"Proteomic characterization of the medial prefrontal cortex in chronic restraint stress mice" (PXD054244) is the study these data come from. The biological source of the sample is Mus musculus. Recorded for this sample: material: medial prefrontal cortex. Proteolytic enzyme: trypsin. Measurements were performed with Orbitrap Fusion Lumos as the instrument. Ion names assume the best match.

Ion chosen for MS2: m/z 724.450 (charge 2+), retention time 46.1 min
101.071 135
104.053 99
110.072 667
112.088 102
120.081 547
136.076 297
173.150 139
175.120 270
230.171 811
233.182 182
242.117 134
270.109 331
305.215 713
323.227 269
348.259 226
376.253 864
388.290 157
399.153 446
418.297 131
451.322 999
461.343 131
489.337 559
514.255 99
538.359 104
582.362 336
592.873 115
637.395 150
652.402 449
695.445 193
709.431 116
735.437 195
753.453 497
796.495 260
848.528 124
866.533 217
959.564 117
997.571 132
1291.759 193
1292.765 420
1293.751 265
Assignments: 451.322 (y1), 376.253 (b1), 305.215 (intact tag), 489.337 (b2), 753.453 (b4), 652.402 (b3), 582.362 (y2), 136.076 (imm Y), 796.495 (y4), 348.259 (a1), 866.533 (b5), 735.437 (b4-H2O), 695.445 (y3), 997.571 (b6), 461.343 (a2), 848.528 (b5-H2O), 959.564 (y5), 104.053 (imm M)
Candidate: (tmtpro)-ALYTLMK(tmtpro)
Chance of being right: 0.99
Also possible: n/a
Mods: a TMTpro tag on the N-terminus and a TMTpro tag on K7; Theoretical neutral mass: 1446.8766 Da; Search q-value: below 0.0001; From protein: Lipid droplet-associated hydrolase (Ldah, Q8BVA5); Position in protein: 66-72; Taxon: Mus musculus; Observed mass: 1446.885 Da